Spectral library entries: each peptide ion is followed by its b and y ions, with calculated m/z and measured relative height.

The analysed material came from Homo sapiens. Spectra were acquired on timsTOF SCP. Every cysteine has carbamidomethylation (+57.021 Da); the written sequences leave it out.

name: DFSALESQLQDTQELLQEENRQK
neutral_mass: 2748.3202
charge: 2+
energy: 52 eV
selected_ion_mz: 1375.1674
mzs: [421.172, 431.272, 534.256, 674.358, 750.330, 803.401, 878.389, 991.473, 1234.559]
intensities: [42, 100, 69, 68, 83, 64, 39, 37, 36]
assignment: ["b4", "y3", "b5", "y5", "b7", "y6", "b8", "b9", "b11"]

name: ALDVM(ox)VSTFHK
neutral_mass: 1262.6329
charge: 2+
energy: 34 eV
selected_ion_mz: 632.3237
mzs: [284.172, 300.155, 399.224, 431.240, 532.288, 546.259, 619.320, 645.328, 718.388, 732.360, 865.424, 964.492, 1079.519]
intensities: [35, 73, 50, 45, 66, 76, 66, 65, 100, 37, 65, 69, 31]
assignment: ["y2", "b3", "b4", "y3", "y4", "b5", "y5", "b6", "y6", "b7", "y7", "y8", "y9"]

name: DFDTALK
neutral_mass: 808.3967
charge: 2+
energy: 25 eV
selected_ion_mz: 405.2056
mzs: [260.197, 263.103, 331.234, 378.130, 432.282, 479.177, 547.309, 694.377]
intensities: [18, 18, 30, 20, 49, 22, 100, 37]
assignment: ["y2", "b2", "y3", "b3", "y4", "b4", "y5", "y6"]

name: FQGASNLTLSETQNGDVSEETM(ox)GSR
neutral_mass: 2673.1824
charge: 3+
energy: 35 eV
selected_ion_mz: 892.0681
mzs: [175.119, 276.134, 319.172, 404.193, 466.208, 563.738, 567.255, 592.248, 649.270, 696.298, 713.299, 718.352, 819.400, 825.341, 828.344, 871.860, 912.373, 928.402, 932.484, 1011.441, 1148.558, 1183.490, 1249.606]
intensities: [6, 75, 52, 67, 38, 92, 54, 78, 29, 43, 54, 52, 37, 57, 100, 74, 78, 91, 49, 43, 41, 58, 26]
assignment: ["y1", "b2", "y3", "b4", "y4", "y10++", "y5", "y11++", "y12++", "y6", "y13++", "b7", "b8", "y7", "y15++", "y16++", "y8", "y17++", "b9", "y9", "b11", "y11", "b12"]

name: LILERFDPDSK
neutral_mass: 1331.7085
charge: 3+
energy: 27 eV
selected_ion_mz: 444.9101
mzs: [234.145, 349.172, 446.225, 497.235, 553.777, 561.251, 610.320, 1106.548]
intensities: [26, 67, 57, 61, 100, 50, 44, 36]
assignment: ["y2", "y3", "y4", "y8++", "y9++", "y5", "y10++", "y9"]

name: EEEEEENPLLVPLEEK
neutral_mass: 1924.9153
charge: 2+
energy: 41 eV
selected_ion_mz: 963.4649
mzs: [405.198, 517.178, 615.335, 714.403, 775.263, 889.306, 1037.624, 1311.595, 1521.732]
intensities: [47, 18, 100, 38, 58, 31, 43, 13, 23]
assignment: ["y3", "b4", "y5", "y6", "b6", "b7", "y9", "b11", "b13"]

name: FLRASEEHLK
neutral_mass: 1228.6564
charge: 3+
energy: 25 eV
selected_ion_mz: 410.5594
mzs: [260.197, 397.256, 417.261, 485.259, 488.298, 526.298, 541.801, 575.330, 655.341, 704.373, 742.373, 813.410, 833.415]
intensities: [40, 57, 36, 80, 18, 48, 83, 100, 54, 67, 17, 22, 49]
assignment: ["y2", "y3", "b3", "y8++", "b4", "y4", "y9++", "b5", "y5", "b6", "y6", "y7", "b7"]

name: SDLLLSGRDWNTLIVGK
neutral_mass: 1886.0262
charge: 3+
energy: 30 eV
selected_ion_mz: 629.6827
mzs: [203.066, 303.203, 316.150, 416.287, 429.234, 529.371, 542.318, 629.350, 629.849, 630.419, 673.365, 729.907, 744.461, 786.449, 792.923, 842.991, 900.504, 1045.568]
intensities: [19, 47, 90, 29, 64, 24, 72, 15, 80, 11, 89, 96, 24, 100, 31, 35, 29, 16]
assignment: ["b2", "y3", "b3", "y4", "b4", "y5", "b5", "b6", "y11++", "y6", "y12++", "y13++", "y7", "y14++", "b14++", "y15++", "y16++", "y9"]